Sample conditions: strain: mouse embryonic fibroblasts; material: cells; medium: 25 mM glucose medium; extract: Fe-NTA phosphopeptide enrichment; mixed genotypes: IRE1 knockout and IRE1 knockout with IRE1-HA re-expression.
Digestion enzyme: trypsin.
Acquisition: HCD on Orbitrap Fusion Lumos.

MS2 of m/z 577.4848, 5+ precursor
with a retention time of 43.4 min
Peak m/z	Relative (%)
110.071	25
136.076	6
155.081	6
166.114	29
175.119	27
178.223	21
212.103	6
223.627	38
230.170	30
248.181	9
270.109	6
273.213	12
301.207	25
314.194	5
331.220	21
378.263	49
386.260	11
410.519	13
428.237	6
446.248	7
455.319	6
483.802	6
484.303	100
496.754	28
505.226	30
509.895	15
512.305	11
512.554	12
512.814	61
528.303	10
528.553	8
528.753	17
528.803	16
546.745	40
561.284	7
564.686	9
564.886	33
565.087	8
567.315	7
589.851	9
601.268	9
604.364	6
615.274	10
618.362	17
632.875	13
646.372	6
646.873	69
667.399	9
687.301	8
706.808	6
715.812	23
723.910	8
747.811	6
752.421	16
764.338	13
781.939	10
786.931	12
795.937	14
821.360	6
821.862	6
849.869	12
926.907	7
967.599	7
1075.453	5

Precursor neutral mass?
The calculation (m/z − 1.00728) × 5 returns 2882.388 Da.

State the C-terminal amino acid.
That is arginine (R).

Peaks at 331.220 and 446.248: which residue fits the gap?
The gap equals 115.028 and corresponds to aspartate (D), which has a residue mass of 115.027.

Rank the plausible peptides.
- [+229.1629]-APK[+229.1629]PDGPGGGPGGSHM[+15.9949]GGNYGDDRR | near certain

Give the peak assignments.
immonium H: 110.071
immonium Y: 136.076
int(GP): 155.081
y2++: 166.114
y1: 175.119
int(GPG): 212.103
y3++: 223.627
tag ion: 230.170
int(PDG): 270.109
a1: 273.213
b1: 301.207
y2-NH3: 314.194
y2: 331.220
b3++: 378.263
y3-H2O: 428.237
y3: 446.248
int(PK[+229.1629]): 455.319
b5++: 484.303
y9++: 505.226
b6++: 512.814
precursor-CH4SO^5: 564.686
b8++: 589.851
y5-NH3: 601.268
b9++: 618.362
b10++: 646.873
int(PK[+229.1629]PD): 667.399
y14-CH4SO++: 715.812
b12++: 723.910
y14++: 747.811
b13++: 752.421
y6-NH3: 764.338
b14-H2O++: 786.931
b14++: 795.937
b5: 967.599

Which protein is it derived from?
RNA-binding protein FUS (Fus, P56959), residues 442 to 466; it is shared, with other genes numbering 2.

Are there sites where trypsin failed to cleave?
Yes, 1: after R24.